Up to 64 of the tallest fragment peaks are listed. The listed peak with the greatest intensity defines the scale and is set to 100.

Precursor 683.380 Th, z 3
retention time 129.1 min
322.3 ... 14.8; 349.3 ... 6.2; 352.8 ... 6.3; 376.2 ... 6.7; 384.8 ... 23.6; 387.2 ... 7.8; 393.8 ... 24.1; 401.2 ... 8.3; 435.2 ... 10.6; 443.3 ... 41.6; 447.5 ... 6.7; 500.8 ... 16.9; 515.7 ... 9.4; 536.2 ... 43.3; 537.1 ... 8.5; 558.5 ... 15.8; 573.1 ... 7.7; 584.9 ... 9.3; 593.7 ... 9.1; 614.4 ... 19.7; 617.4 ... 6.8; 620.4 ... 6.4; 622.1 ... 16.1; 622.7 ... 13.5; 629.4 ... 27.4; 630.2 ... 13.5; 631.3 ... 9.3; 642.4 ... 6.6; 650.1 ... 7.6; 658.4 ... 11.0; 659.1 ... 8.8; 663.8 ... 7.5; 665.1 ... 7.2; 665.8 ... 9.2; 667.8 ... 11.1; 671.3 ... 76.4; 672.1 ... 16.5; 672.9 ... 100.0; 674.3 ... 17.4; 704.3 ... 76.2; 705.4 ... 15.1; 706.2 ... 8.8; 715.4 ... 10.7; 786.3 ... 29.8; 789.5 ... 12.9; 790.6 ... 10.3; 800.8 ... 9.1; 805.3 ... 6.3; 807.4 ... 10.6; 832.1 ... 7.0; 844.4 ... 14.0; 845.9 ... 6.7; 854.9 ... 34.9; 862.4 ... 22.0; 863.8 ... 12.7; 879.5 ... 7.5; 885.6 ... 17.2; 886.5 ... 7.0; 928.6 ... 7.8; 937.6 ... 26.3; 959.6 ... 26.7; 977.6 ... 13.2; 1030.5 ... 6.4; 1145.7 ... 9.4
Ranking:
1. (tmt)-TLAVTAVDADGTPATLFR (firm, 99%)
Modified residues: a TMT 6/10/11-plex tag on the N-terminus
Matched intensity: 52%
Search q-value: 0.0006
From protein: Sir2 family protein (PAPYR_1829, A0ABQ8UUF3)
Species: Paratrimastix pyriformis
Peak identities:
* 322.3 = y2
* 352.8 = y6(2+)
* 435.2 = y3
* 443.3 = b7(2+)
* 536.2 = y4
* 537.1 = y4 M+1
* 584.9 = b10-H2O(2+)
* 614.4 = b4
* 622.7 = y12-H2O(2+) or b11(2+)
* 658.4 = y13-H2O(2+)
* 663.8 = b12-H2O(2+)
* 672.9 = b12(2+)
* 704.3 = y6
* 705.4 = y6 M+1
* 715.4 = b5
* 786.3 = b6
* 805.3 = y7
* 807.4 = b15(2+)
* 854.9 = b16-H2O(2+)
* 862.4 = y8
* 885.6 = b7
* 886.5 = b7 M+1
* 928.6 = b17-H2O(2+)
* 937.6 = b17(2+)
* 1030.5 = y10-H2O

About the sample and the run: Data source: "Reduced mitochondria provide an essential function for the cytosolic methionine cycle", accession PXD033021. The sample analysed here came from Paratrimastix pyriformis. Conditions of this sample: material: cells; tmt channels: differential centrifugation subcellular fractions (LOPIT). Proteolytic enzyme: trypsin. Setup: Orbitrap Fusion, CID. Expect fragment mass errors of up to 0.5 m/z.